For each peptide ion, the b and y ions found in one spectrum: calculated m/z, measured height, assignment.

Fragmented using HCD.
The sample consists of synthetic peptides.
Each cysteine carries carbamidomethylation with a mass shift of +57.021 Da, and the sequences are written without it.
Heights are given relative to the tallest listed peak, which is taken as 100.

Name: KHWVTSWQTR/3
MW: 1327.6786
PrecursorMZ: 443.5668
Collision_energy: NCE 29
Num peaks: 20
175.119 21 y1
202.616 1 y3++
226.624 1 b3++
266.161 16 b2
276.167 31 y2
295.656 7 y4++
326.682 3 b5++
339.172 4 y5++
389.696 1 y6++
404.225 100 y3
452.240 19 b3
463.238 2 b7++
551.309 11 b4
590.305 62 y4
652.357 5 b5
677.337 64 y5
739.389 12 b6
778.384 30 y6
877.453 2 y7
925.468 1 b7

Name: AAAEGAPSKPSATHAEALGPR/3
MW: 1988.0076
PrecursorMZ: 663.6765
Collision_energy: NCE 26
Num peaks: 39
143.081 10 b2
175.119 1 y1
214.119 12 b3
272.172 1 y2
329.193 3 y3
343.161 7 b4
400.183 8 b5
425.730 8 y8++
442.277 2 y4
471.220 13 b6
476.254 3 y9++
511.773 1 y10++
513.314 3 y5
555.289 1 y11++
570.288 1 b13++
603.815 12 y12++
638.818 6 b14++
642.357 8 y6
667.862 5 y13++
674.336 5 b15++
711.378 3 y14++
713.394 11 y7
738.857 2 b16++
759.905 100 y15++
774.376 2 b17++
795.423 10 y16++
823.934 46 y17++
830.918 2 b18++
850.453 3 y8
859.429 1 b19++
880.452 1 b10
888.455 16 y18++
923.974 13 y19++
951.501 2 y9
959.492 1 y20++
1038.521 1 b12
1109.570 1 y11
1139.569 2 b13
1206.623 10 y12

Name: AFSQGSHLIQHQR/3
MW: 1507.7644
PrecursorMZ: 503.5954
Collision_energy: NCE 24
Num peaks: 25
175.119 1 y1
219.113 11 b2
220.622 1 y3++
303.178 1 y2
306.145 2 b3
341.193 1 y5++
397.735 1 y6++
414.704 1 b8++
434.203 1 b4
440.236 1 y3
466.265 1 y7++
509.781 1 y8++
538.291 14 y9++
568.295 3 y4
602.321 7 y10++
603.804 1 b11++
645.837 100 y11++
681.379 2 y5
715.316 1 b7
719.371 6 y12++
794.463 1 y6
828.400 1 b8
931.522 1 y7
941.484 1 b9
1075.576 1 y9

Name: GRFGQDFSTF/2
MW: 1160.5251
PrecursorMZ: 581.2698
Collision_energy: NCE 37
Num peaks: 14
166.086 45 y1
214.130 6 b2
267.134 21 y2
273.643 1 b5++
331.156 2 b6++
354.166 1 y3
361.198 2 b3
404.690 1 b7++
418.220 5 b4
546.278 12 b5
661.305 100 b6
808.374 12 b7
895.406 8 b8
996.453 2 b9

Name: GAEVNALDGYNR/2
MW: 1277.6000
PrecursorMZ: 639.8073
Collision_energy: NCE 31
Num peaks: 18
129.066 38 b2
175.119 7 y1
258.108 57 b3
289.162 5 y2
357.177 7 b4
369.182 1 y6++
452.225 3 y3
471.220 2 b5
509.247 60 y4
511.257 1 y9++
542.257 5 b6
624.274 52 y5
655.341 1 b7
737.358 58 y6
808.395 46 y7
922.438 100 y8
1021.506 26 y9
1150.549 4 y10